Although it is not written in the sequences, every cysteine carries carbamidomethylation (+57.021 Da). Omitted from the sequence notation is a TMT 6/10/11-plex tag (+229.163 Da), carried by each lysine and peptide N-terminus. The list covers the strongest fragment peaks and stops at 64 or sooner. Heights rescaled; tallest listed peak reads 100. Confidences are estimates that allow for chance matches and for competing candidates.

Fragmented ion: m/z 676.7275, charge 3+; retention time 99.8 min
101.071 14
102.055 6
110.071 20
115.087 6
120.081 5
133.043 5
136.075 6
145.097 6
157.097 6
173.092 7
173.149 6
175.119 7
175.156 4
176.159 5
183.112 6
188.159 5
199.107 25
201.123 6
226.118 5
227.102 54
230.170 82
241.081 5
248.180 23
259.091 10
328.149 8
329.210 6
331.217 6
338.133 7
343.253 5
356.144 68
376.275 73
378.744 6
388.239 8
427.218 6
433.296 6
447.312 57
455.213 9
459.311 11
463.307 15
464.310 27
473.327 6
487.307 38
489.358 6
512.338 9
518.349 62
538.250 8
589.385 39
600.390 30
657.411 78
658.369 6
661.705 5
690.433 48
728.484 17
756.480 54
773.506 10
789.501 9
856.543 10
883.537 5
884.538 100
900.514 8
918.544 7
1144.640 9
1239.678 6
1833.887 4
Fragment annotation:
y1 +K 376.275
y2 +A 447.312
y3 +A 518.349
y4 +A 589.385
y5 +T 690.433
y6 +V 789.501
y7 +E 918.544
y9 +PE 1144.640
b1 +T 331.217
b2 +G 388.239
b3 +V 487.307
b4 +I 600.390
b5 +G 657.411
b6 +V 756.480
b7 +Q 884.538
b10 +PEE 1239.678
a3 459.311
a6 728.484
a7 856.543
internal-TA-CO 145.097
internal-GV 157.097
internal-TA 173.092
internal-VT-H2O 183.112
internal-PE-CO 199.107
internal-VT 201.123
internal-QP 226.118
internal-PE 227.102
internal-EE-H2O 241.081
internal-EE 259.091
internal-PEE-H2O 338.133
internal-PEE 356.144
internal-PEEV 455.213
imm(Q) 101.071
imm(E) 102.055
whole tag 230.170
Candidate: TGVIGVQPEEVTAAAK, near certain, 99%
Mods: only the fixed ones
Formula: C84[13C]8H156N20[15N]2O28
Theoretical neutral mass: 2027.1669 Da
Intensity explained: 80%
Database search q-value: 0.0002
From protein: Deubiquitinating protein VCPIP1 (Vcpip1, Q8CDG3)
Residues: 442-457
Organism: Mus musculus
Observed mass: 2027.161 Da
Order not shown by the fragments: P8-E9

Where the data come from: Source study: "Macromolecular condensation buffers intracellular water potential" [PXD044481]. The sample analysed here came from Mus musculus. Experimental condition: material: primary lung fibroblasts; tmt channels: control, hypoosmotic, hyperosmotic, low temperature, high temperature (duplicates) mixed in one run. Digest: trypsin. Mass spectrometer Q Exactive, fragmentation HCD.